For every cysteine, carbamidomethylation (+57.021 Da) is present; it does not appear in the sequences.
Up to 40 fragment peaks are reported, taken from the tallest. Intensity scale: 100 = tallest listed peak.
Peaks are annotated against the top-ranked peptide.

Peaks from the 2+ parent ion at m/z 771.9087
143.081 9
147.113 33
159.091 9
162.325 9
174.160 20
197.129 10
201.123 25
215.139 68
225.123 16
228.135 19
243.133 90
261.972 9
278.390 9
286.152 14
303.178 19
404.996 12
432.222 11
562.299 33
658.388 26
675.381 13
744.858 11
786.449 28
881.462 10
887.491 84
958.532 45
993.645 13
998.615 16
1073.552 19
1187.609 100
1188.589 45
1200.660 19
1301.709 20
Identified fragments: 215.139 a2 | 225.123 b2-18 | 228.135 int IN | 243.133 b2 | 286.152 y2-17 | 303.178 y2 | 432.222 y3 | 658.388 y5 | 786.449 y6 | 887.491 y7 | 958.532 y8 | 1073.552 y9 | 1187.609 y10
Top candidate: ELINDATQLLEQR
ID confidence: 99%
Elemental formula: C65H111N19O24 | Monoisotopic mass: 1541.8049 Da | Precursor error: -1.4 ppm | Backbone bonds with an ion: 9 of 12 | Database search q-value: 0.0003 | Protein: Probable ribosome biogenesis protein RLP24 (rsl-24D1, Q17606) | Species: Caenorhabditis elegans | Precursor neutral mass: 1541.803 Da

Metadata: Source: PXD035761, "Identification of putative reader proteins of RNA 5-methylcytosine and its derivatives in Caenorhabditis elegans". The origin of the sample is Caenorhabditis elegans. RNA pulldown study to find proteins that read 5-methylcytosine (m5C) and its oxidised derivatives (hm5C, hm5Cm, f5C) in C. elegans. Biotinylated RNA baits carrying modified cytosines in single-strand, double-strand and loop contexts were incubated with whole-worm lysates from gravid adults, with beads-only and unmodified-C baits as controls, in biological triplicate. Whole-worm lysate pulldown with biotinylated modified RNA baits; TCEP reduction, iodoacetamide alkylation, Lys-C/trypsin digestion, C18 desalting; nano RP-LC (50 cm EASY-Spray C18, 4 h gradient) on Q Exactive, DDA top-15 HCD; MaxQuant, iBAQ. Sample details: material: whole worm lysate, RNA bait pulldown; time: gravid adult; medium: NGM plates with E. coli HB101. Proteins were subjected to digestion with trypsin. Instrument: Q Exactive. The peak lists were processed by MaxQuant, which moves fragments of known charge to their 1+ m/z.